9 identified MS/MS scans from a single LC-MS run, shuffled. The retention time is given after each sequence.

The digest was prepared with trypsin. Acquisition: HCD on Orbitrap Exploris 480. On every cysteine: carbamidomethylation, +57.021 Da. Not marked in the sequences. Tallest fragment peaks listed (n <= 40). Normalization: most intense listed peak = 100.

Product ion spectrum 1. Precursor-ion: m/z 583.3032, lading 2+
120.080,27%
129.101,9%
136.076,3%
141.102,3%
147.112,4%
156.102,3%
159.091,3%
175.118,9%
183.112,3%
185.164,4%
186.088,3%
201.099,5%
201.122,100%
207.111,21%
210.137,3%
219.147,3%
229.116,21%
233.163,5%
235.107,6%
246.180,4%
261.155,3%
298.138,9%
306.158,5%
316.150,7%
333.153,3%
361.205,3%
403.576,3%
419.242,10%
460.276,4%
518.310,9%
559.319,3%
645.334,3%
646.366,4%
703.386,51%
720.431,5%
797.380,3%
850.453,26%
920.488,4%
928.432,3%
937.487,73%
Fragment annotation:
175.118  y1
306.158  y2
419.242  y3
518.310  y4
646.366  y5
703.386  y6
850.453  y7
937.487  y8
229.116  b2
316.150  b3
298.138  b3-H2O
201.122  a2
186.088  int GQ
207.111  int SF-CO
235.107  int SF
333.153  int FGQ
120.080  imm(F)
Hits:
1) DISFGQVLMR [0.99]
Eluted at 43.9 min

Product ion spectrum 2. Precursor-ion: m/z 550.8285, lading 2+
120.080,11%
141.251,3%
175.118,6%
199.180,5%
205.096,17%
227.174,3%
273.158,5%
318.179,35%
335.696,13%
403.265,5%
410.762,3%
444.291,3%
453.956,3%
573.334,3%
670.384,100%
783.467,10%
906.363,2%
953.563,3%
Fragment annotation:
175.118  y1
444.291  y4
573.334  y5
670.384  y6
335.696  y6²⁺
783.467  y7
953.563  y9
205.096  b2
318.179  b3
199.180  int LI-CO
227.174  int LI
120.080  imm(F)
Hits:
1) FGLIPELVGR [0.99]
Eluted at 47.7 min

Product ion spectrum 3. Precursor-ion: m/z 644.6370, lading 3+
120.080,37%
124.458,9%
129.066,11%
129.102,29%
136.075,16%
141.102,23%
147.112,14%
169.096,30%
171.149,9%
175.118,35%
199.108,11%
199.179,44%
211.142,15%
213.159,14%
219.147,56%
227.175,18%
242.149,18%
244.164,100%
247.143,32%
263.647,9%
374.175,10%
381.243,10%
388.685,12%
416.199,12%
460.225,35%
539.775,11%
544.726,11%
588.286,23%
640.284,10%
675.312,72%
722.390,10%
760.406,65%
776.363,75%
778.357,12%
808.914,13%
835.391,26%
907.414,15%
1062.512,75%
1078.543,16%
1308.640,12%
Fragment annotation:
175.118  y1
460.225  y4
588.286  y5
675.312  y6
776.363  y7
388.685  y7²⁺
247.143  b2
722.390  b6
219.147  a2
120.080  imm(F)
136.075  imm(Y)
Hits:
1) FVLQYATDSMTSQNNGR [0.99]
Eluted at 36.4 min

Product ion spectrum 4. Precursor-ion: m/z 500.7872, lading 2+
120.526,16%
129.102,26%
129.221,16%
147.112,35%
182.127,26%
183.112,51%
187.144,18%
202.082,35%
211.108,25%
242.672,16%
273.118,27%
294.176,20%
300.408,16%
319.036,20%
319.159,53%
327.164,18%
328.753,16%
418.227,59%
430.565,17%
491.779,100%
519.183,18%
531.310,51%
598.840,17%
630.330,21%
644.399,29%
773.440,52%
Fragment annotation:
147.112  y1
319.159  y3
418.227  y4
531.310  y5
644.399  y6
773.440  y7
129.102  y1-H2O
211.108  b2-NH3
491.779  p-H2O²⁺
Hits:
1) QVEIIVGDK [0.99]
Eluted at 25.3 min

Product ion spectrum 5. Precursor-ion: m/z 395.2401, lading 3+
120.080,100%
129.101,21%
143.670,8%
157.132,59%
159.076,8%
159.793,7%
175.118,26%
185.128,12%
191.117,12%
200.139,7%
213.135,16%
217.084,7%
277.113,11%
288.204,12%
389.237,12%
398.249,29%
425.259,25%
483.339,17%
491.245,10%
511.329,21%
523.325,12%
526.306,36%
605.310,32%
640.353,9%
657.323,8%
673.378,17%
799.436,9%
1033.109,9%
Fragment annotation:
175.118  y1
288.204  y2
425.259  y3
213.135  y3²⁺
526.306  y4
673.378  y5
398.249  b3
511.329  b4
191.117  b3-NH3²⁺
483.339  a4
389.237  p-H2O³⁺
120.080  imm(F)
Hits:
1) RLQLFTHLR [0.99]
Eluted at 29.9 min

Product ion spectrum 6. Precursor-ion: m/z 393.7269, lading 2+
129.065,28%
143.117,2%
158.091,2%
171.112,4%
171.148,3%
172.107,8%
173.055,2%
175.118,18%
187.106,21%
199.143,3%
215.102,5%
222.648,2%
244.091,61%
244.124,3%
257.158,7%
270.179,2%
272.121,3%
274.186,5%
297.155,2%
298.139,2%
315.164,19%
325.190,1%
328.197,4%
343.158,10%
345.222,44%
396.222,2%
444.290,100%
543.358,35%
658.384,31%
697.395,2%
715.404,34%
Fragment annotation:
175.118  y1
274.186  y2
345.222  y3
444.290  y4
222.648  y4²⁺
543.358  y5
658.384  y6
715.404  y7
129.065  b2
244.091  b3
343.158  b4
158.091  y1-NH3
257.158  y2-NH3
328.197  y3-NH3
697.395  y7-H2O
315.164  a4
143.117  int VA-CO
171.112  int VA
171.148  int VV-CO
173.055  int GD
187.106  int DV-CO
199.143  int VV
215.102  int DV
270.179  int VVA
272.121  int GDV
Hits:
1) AGDVVAVR [0.99]
Eluted at 14.9 min

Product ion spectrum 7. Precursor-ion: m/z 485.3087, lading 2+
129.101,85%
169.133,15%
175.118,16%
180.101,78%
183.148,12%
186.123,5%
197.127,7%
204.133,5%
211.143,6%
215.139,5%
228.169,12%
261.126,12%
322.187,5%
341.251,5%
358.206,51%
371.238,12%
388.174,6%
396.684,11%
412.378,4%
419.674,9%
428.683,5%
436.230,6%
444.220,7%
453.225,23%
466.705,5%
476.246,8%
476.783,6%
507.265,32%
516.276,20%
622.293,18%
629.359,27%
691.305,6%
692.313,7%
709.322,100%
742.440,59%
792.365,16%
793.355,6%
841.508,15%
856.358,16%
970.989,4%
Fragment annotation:
204.133  y2
358.206  y4
516.276  y6
629.359  y7
742.440  y8
841.508  y9
228.169  b2
341.251  b3
129.101  y1-H2O
186.123  y2-H2O
211.143  b2-NH3
Hits:
1) KVIISAPGGK [0.99]
Eluted at 15.8 min

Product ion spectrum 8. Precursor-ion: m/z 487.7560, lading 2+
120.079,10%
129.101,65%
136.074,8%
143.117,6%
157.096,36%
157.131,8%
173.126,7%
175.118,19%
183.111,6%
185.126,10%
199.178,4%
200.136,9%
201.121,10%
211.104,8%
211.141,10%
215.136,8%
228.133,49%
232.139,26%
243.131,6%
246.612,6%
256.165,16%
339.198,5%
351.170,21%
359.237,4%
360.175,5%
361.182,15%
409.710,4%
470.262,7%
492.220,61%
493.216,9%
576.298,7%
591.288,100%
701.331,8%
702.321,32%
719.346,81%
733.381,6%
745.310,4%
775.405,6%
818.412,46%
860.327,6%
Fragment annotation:
175.118  y1
232.139  y2
361.182  y3
492.220  y4
246.612  y4²⁺
591.288  y5
719.346  y6
360.175  y6²⁺
818.412  y7
409.710  y7²⁺
157.096  b2
256.165  b3
701.331  y6-H2O
702.321  y6-NH3
351.170  y6-H2O²⁺
129.101  a2
200.136  int VQ-CO
228.133  int VQ
Hits:
1) GVVQVMEGR [0.99]
Eluted at 25.6 min

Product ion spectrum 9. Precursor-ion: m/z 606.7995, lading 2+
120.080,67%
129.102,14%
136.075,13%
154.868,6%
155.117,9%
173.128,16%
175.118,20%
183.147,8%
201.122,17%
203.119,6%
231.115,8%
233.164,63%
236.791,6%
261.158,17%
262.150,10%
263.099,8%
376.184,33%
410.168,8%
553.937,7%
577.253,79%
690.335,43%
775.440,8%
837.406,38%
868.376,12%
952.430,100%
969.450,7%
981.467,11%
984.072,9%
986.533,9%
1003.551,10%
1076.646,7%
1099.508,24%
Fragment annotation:
175.118  y1
262.150  y2
577.253  y5
690.335  y6
837.406  y7
952.430  y8
1099.508  y9
261.158  b2
376.184  b3
233.164  a2
263.099  int FD
410.168  int FDF
120.080  imm(F)
Hits:
1) LFDFLGEESR [0.99]
Eluted at 44.7 min